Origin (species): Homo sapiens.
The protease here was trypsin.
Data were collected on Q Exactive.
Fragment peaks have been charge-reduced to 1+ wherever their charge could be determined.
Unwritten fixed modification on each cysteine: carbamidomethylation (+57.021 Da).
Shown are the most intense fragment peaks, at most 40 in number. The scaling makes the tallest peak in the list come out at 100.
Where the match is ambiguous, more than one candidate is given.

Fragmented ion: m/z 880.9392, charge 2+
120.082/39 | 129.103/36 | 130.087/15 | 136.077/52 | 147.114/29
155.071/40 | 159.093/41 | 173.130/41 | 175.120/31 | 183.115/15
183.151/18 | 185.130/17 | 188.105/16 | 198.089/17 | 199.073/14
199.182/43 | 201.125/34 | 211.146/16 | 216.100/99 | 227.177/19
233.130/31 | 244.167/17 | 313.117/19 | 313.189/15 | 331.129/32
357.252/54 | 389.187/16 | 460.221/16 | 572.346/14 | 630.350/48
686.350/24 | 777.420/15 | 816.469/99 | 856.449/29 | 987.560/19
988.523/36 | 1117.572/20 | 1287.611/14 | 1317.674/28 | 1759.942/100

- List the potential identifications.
  NTDLSLEGDPFSQPIK, probability 0.99

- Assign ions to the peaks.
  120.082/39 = imm F | 129.103/36 = y1-H2O | 130.087/15 = y1-NH3 | 136.077/52 = ? | 147.114/29 = y1
155.071/40 = ? | 159.093/41 = ? | 173.130/41 = int. LS-CO | 175.120/31 = ? | 183.115/15 = int. LS-H2O
183.151/18 = int. PI-CO | 185.130/17 = ? | 188.105/16 = a2 | 198.089/17 = b2-H2O | 199.073/14 = b2-NH3
199.182/43 = ? | 201.125/34 = int. LS | 211.146/16 = int. PI | 216.100/99 = b2 | 227.177/19 = ?
233.130/31 = ? | 244.167/17 = ? | 313.117/19 = b3-H2O | 313.189/15 = ? | 331.129/32 = b3
357.252/54 = y3 | 389.187/16 = ? | 460.221/16 = int. PFSQ | 572.346/14 = y5 | 630.350/48 = ?
686.350/24 = ? | 777.420/15 = ? | 816.469/99 = y7 | 856.449/29 = ? | 987.560/19 = ?
988.523/36 = y9 | 1117.572/20 = y10 | 1287.611/14 = ? | 1317.674/28 = y12 | 1759.942/100 = ?

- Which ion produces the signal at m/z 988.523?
  m/z: 988.523 | Ion: y9 | Description: the last 9 residues (GDPFSQPIK), charge 1+

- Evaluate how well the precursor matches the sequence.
  A theoretical m/z of 880.9387 puts the error at +0.6 ppm.

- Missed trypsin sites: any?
  Count: 0.